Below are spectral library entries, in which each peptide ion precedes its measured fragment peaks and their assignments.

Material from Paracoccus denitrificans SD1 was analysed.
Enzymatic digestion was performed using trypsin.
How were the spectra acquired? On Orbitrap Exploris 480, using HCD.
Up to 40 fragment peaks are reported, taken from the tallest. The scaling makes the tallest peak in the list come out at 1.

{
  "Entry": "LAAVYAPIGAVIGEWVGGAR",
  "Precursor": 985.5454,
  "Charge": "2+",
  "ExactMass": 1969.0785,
  "mzs": [136.076, 153.531, 175.118, 185.128, 231.061, 256.165, 327.239, 334.175, 355.233, 360.103, 360.197, 377.179, 405.213, 419.228, 426.271, 459.174, 473.276, 476.251, 490.255, 518.296, 589.334, 645.346, 658.264, 691.383, 786.396, 831.407, 857.434, 944.495, 956.504, 1043.562, 1071.530, 1114.604, 1171.622, 1200.568, 1313.656, 1381.760, 1384.695, 1452.796, 1512.747, 1615.860],
  "intensities": [0.05, 0.05, 0.06, 0.12, 0.07, 0.24, 0.09, 0.07, 0.11, 0.22, 0.05, 0.06, 0.08, 0.09, 0.06, 0.06, 0.07, 0.09, 0.09, 0.08, 0.08, 0.06, 0.07, 0.10, 0.08, 0.13, 0.13, 0.13, 0.09, 0.10, 0.11, 0.06, 0.19, 0.25, 0.19, 1.00, 0.20, 0.21, 0.08, 0.19],
  "assignment": ["immonium Y", "", "y1", "b2", "", "b3", "a4", "AVY internal", "b4", "", "y4", "", "AAVY internal", "", "", "", "", "", "", "b5", "b6", "y6", "", "y14^2+", "", "y8", "", "y9", "", "y10", "", "y11", "y12", "", "", "y14", "", "y15", "", "y16"]
}
Confidence: 0.99

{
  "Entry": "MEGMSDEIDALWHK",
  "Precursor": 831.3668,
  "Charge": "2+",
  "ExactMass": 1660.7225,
  "mzs": [120.081, 129.102, 130.086, 136.076, 147.113, 159.091, 161.074, 175.119, 187.071, 188.074, 189.069, 233.095, 261.090, 266.161, 284.172, 300.103, 318.112, 318.149, 324.145, 341.193, 373.154, 387.133, 421.156, 470.251, 583.336, 607.296, 654.371, 701.323, 744.350, 769.397, 882.483, 1011.523, 1126.553, 1195.570, 1205.555, 1213.584, 1344.616, 1345.640, 1401.646, 1530.679],
  "intensities": [0.09, 0.08, 0.06, 0.11, 0.15, 0.13, 0.04, 0.10, 0.05, 0.17, 0.08, 0.53, 0.47, 0.12, 0.40, 0.03, 1.00, 0.03, 0.12, 0.07, 0.24, 0.05, 0.08, 0.36, 0.13, 0.08, 0.23, 0.15, 0.05, 0.34, 0.22, 0.18, 0.26, 0.06, 0.07, 0.61, 0.10, 0.03, 0.48, 0.03],
  "assignment": ["", "y1-H2O", "y1-NH3", "", "y1", "immonium W", "GM-CO internal", "", "EG internal", "", "GM internal", "a2", "b2", "y2-H2O", "y2", "b3-H2O", "b3", "", "WH internal", "", "", "", "", "y3", "y4", "y10^2+", "y5", "y12^2+", "", "y6", "y7", "y8", "y9", "y10-H2O", "", "y10", "y11", "", "y12", "y13"]
}
Confidence: 0.99